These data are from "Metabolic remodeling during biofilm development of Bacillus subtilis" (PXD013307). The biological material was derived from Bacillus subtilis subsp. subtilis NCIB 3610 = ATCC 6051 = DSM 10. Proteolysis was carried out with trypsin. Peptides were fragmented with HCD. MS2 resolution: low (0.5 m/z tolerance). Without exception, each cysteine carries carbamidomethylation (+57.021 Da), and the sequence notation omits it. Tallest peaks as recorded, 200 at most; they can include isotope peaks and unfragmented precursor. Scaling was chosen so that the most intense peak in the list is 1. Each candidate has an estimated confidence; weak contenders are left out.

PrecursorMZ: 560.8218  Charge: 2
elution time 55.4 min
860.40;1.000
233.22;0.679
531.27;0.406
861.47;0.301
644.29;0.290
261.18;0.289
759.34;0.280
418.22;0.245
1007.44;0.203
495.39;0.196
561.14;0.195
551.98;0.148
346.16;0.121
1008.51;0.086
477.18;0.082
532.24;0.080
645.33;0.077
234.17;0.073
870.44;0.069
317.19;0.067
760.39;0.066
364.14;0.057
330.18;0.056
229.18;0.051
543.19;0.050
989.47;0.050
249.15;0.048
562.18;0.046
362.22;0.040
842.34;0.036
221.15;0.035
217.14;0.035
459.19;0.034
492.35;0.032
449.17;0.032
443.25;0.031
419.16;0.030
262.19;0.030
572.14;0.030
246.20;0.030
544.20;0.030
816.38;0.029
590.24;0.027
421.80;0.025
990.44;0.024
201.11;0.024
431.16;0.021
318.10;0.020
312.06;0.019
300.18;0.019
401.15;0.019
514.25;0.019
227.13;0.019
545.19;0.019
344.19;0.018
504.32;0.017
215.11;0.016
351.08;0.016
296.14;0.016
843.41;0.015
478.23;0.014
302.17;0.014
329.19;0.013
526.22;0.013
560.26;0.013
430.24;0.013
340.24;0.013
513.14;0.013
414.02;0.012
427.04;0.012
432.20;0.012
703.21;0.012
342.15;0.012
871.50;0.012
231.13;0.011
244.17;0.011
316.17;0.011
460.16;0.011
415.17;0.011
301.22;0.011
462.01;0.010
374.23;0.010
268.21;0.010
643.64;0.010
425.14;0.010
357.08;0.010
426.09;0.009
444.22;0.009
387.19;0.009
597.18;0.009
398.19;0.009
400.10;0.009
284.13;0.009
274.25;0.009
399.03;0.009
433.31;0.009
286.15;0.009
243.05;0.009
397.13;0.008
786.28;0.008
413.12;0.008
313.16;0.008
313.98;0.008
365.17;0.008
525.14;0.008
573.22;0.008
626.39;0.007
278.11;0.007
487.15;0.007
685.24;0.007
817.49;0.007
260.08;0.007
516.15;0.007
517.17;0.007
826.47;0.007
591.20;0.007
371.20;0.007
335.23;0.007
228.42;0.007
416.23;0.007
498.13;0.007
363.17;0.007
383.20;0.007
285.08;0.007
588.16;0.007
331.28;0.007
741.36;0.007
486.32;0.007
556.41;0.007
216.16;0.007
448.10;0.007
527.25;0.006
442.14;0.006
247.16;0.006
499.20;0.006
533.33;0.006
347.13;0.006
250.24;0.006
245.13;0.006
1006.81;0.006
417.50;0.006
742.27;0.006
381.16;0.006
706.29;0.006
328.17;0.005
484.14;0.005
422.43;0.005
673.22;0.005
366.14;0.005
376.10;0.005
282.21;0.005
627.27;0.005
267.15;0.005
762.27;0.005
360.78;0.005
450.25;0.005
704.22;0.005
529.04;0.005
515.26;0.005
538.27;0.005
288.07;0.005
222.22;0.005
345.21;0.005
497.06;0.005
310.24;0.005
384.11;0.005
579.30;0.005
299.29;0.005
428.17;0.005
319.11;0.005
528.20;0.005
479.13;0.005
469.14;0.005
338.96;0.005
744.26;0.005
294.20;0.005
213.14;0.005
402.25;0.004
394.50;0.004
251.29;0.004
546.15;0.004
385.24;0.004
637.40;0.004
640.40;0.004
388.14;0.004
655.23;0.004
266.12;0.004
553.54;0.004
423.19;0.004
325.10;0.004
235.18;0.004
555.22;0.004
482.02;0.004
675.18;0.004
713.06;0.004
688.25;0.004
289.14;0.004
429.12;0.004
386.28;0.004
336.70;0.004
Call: IFTDILTAAR 0.99
PTMs: none
Formula: C51H85N13O15
Calculated monoisotopic mass: 1119.6288 Da
Explained intensity: 68%
Backbone bonds with an ion: 8 of 9
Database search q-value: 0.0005
From protein: Iron-sulfur cluster assembly protein SufD (sufD, O32165)
Location: 115-124
Precursor neutral mass: 1119.629 Da
Peptide ends: one end was not made by the enzyme
Residues whose order the peaks leave open: A9-R10
Assigned peaks:
y2	246.20
y3	317.19
y4	418.22
y5	531.27
y6	644.29
y7	759.34
y8	860.40
y9	1007.44
b2	261.18
b3	362.22
b4	477.18
b5	590.24
y8-H2O	842.34
y9-H2O	989.47
y9-H2O++	495.39
b4-H2O	459.19
a2	233.22
a4	449.17
prec-H2O++	551.98
b3 13C	363.17
y4 13C	419.16
b4-H2O 13C	460.16
b4 13C	478.23
y5 13C	532.24
b5 13C	591.20
y6 13C	645.33
y7 13C	760.39
y8-H2O 13C	843.41
y8 13C	861.47
y9 13C	1008.51